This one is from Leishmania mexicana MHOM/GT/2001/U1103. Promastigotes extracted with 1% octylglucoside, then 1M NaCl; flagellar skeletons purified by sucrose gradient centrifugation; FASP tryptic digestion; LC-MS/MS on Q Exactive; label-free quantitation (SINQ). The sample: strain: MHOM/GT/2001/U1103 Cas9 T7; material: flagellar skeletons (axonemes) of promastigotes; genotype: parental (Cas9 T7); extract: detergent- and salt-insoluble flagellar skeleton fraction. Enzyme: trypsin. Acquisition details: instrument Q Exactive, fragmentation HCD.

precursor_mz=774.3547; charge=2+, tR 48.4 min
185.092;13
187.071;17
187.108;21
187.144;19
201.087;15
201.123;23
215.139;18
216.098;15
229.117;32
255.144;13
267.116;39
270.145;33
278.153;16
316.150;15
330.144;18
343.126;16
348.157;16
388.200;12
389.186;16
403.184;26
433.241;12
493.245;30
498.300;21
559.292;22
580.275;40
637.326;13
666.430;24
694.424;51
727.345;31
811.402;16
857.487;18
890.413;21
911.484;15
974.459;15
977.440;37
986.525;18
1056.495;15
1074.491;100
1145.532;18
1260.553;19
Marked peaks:
mz,ion
278.153,y2 +MK
493.245,y4 +SQ
580.275,y5 +S
727.345,y6 +F
890.413,y7 +Y
977.440,y8 +S
1074.491,y9 +P
1145.532,y10 +A
1260.553,y11 +D
403.184,b4
388.200,y3-H2O
389.186,y3-NH3
1056.495,y9-H2O
270.145,b3-H2O
185.092,int. PS
187.071,int. DA
201.123,int. SL
216.098,int. SQ
229.117,int. LD
316.150,int. SLD
330.144,int. PSY-H2O
348.157,int. PSY
Ranking:
* SSLDAPSYFSSQMK - high, 99%
Mods: none; Formula: C67H102N16O24S; Precursor mass error: -1.6 ppm; Matched intensity: 61%; Cleavages seen: 9 of 13; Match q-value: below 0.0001; Protein's organism: Leishmania mexicana; Order not shown by the fragments: S1-L3, S11-Q12, M13-K14